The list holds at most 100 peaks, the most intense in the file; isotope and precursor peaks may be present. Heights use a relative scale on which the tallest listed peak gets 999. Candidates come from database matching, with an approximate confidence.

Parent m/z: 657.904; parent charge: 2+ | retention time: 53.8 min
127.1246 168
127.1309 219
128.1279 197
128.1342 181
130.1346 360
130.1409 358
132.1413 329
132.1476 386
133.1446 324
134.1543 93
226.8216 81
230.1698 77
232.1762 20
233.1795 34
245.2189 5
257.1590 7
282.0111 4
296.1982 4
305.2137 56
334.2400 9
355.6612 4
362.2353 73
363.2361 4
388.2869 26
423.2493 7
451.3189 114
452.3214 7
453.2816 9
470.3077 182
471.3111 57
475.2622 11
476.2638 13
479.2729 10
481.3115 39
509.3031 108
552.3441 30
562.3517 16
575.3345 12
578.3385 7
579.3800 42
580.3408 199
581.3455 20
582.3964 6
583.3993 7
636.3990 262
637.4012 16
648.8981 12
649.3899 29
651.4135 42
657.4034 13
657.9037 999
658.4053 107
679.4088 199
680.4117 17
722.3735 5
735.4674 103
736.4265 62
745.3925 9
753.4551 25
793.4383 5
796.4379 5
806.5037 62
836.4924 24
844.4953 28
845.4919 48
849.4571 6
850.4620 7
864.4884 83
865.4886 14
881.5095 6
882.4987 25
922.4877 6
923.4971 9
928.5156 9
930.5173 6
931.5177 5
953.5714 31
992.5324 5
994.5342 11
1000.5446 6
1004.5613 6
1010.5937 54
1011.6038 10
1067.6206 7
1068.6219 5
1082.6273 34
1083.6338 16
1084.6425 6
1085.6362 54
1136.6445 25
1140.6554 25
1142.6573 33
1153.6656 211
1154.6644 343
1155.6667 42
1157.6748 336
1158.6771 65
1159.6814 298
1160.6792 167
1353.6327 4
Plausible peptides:
- [TMTpro]-GFAVGQK[TMTpro], 0.99
Modified residues: a TMTpro tag on the N-terminus and a TMTpro tag on K7 | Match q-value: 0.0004 | Organism: Bdellovibrio bacteriovorus | Residues whose order the peaks leave open: none
Fragment ions: 451.3189 [y1]; 579.3800 [y2]; 636.3990 [y3]; 735.4674 [y4]; 806.5037 [y5]; 953.5714 [y6]; 362.2353 [b1]; 509.3031 [b2]; 580.3408 [b3]; 679.4088 [b4]; 736.4265 [b5]; 864.4884 [b6]; 562.3517 [y2-17]; 334.2400 [a1]; 481.3115 [a2]; 552.3441 [a3]; 651.4135 [a4]; 836.4924 [a6]; 648.8981 [prec-18^2+]; 649.3899 [prec-17^2+]; 657.9037 [prec^2+]; 305.2137 [intact tag]; 127.1246 [reporter ion]; 127.1309 [reporter ion]; 128.1279 [reporter ion]; 128.1342 [reporter ion]; 130.1346 [reporter ion]; 130.1409 [reporter ion]; 132.1413 [reporter ion]; 132.1476 [reporter ion]; 133.1446 [reporter ion]; 134.1543 [reporter ion]; 363.2361 [b1 isotope]; 452.3214 [y1 isotope]; 581.3455 [b3 isotope]; 637.4012 [y3 isotope]; 658.4053 [prec^2+ isotope]; 680.4117 [b4 isotope]; 865.4886 [b6 isotope]

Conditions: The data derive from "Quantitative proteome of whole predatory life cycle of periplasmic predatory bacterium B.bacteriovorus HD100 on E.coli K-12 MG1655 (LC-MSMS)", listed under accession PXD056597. Source organism: Bdellovibrio bacteriovorus HD100. Sample conditions: strain: HD100 and K-12 MG1655; material: cell pellet; genotype: wild type; medium: Ca/HEPES buffer. Cleavage enzyme: trypsin. Mass spectrometer used: Orbitrap Fusion Lumos.